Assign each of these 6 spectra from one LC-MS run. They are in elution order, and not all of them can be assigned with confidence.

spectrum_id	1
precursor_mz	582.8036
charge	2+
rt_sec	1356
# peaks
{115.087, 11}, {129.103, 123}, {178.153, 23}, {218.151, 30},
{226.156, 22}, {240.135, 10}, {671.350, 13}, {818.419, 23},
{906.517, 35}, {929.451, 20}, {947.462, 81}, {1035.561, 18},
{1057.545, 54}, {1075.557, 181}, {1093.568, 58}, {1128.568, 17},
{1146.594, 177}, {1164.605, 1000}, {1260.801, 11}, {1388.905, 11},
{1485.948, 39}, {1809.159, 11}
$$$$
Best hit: EEQRKFEKA
Confidence: firm
Also possible: none found
Calculated monoisotopic mass: 1163.5935 Da
Mass error: -0.7 ppm
Share of listed intensity explained: 74%
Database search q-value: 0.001
Matched peaks: parent (1164.605); b8 (1075.557); b7 (947.462); b8-H2O (1057.545); y7 (906.517); y2 (218.151); b6 (818.419); b7-H2O (929.451); y8 (1035.561); b5 (671.350)

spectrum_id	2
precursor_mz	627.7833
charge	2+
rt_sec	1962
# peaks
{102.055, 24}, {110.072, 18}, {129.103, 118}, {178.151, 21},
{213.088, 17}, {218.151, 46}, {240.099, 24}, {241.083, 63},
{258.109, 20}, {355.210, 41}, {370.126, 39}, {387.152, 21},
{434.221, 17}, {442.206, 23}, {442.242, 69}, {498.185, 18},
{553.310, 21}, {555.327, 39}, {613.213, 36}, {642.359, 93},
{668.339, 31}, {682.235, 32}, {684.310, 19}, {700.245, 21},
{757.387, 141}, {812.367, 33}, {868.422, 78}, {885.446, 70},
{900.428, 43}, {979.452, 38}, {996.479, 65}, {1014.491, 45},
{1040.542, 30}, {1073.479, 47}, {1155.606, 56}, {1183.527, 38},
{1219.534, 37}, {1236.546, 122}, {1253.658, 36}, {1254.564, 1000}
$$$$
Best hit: [Gln->pyro-Glu]-QEEQDSLSHKA
Confidence: firm
Also possible: none found
Calculated monoisotopic mass: 1253.5524 Da
Mass error: -0.3 ppm
Share of listed intensity explained: 73%
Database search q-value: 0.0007
Matched peaks: parent (1254.564); y7 (757.387); y6 (642.359); y8-NH3 (868.422); y8 (885.446); y4 (442.242); y9-H2O (996.479); b2 (241.083); y2 (218.151); y9 (1014.491); y3 (355.210); b3 (370.126); y5 (555.327); b5 (613.213); b6-H2O (682.235); E immonium (102.055); b6 (700.245); internal EEQ (387.152); b4 (498.185); H immonium (110.072); a2 (213.088); y8-H2O^2+ (434.221)

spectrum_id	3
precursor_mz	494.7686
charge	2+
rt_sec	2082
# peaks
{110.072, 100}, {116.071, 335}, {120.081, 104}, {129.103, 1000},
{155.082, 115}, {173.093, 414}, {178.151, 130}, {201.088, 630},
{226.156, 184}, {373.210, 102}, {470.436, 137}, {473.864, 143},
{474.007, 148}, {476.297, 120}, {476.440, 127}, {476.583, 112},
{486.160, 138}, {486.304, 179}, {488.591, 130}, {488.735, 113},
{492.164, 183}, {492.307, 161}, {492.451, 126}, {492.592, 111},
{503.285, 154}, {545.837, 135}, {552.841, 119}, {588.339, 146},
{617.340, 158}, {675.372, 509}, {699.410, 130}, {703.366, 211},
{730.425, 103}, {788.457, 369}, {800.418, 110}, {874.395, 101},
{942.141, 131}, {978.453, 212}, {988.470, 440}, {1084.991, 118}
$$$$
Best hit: AEISSKSPVA
Confidence: firm
Also possible: none found
Calculated monoisotopic mass: 987.5237 Da
Mass error: -1.0 ppm
Share of listed intensity explained: 30%
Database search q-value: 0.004
Matched peaks: b2 (201.088); y7 (675.372); a2 (173.093); y8 (788.457); b7 (703.366); y6 (588.339); b8 (800.418); y4 (373.210)

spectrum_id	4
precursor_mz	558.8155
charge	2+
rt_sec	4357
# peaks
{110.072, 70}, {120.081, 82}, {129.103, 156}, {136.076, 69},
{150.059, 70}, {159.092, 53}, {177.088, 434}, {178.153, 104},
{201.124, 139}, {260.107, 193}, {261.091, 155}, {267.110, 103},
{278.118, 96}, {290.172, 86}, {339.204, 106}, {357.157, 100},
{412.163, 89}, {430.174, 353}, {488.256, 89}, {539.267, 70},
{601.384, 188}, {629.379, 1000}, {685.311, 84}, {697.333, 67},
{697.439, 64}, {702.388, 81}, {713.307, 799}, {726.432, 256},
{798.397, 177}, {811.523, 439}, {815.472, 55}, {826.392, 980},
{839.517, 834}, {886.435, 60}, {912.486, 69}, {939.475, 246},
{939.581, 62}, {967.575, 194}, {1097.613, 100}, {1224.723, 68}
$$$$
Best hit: VRLPYPLQM
Confidence: good
Also possible: none found
Calculated monoisotopic mass: 1115.6161 Da
Mass error: +0.3 ppm
Share of listed intensity explained: 44%
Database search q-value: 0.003
Matched peaks: b5 (629.379); b7 (839.517); a7 (811.523); b6 (726.432); b8 (967.575); y2-H2O (260.107); a5 (601.384); y2-NH3 (261.091); internal PLQ (339.204); y2 (278.118); y4 (488.256); y1 (150.059); Y immonium (136.076); a8 (939.581)

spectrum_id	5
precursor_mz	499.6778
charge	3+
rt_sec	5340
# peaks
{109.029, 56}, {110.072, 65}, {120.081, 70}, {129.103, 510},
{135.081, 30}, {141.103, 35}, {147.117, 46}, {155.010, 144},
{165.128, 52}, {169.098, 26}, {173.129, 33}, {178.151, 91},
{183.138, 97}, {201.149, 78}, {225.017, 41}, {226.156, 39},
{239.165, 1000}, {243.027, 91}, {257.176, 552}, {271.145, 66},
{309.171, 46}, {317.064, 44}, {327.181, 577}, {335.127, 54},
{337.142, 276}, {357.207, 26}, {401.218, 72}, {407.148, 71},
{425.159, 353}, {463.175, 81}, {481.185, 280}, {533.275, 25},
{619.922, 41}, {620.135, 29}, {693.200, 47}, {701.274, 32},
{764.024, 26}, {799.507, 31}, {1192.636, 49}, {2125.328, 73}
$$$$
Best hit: no confident match

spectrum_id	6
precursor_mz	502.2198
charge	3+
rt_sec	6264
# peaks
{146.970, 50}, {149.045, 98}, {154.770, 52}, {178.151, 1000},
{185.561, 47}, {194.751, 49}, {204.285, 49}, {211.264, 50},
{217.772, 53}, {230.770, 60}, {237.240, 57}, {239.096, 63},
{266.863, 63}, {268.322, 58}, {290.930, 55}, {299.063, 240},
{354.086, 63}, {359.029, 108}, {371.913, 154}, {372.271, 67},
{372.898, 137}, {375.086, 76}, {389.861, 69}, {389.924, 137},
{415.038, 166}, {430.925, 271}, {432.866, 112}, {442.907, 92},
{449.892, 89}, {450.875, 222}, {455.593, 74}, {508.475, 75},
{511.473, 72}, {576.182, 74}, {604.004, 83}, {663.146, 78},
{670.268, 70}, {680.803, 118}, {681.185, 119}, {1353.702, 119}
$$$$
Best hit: no peptide assigned

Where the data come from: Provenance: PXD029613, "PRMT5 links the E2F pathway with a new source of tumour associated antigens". Biological source: Homo sapiens. The sample: strain: HCT116; material: colon cancer cells. Sample preparation did not include digestion with a protease. Acquired on Orbitrap Fusion Lumos.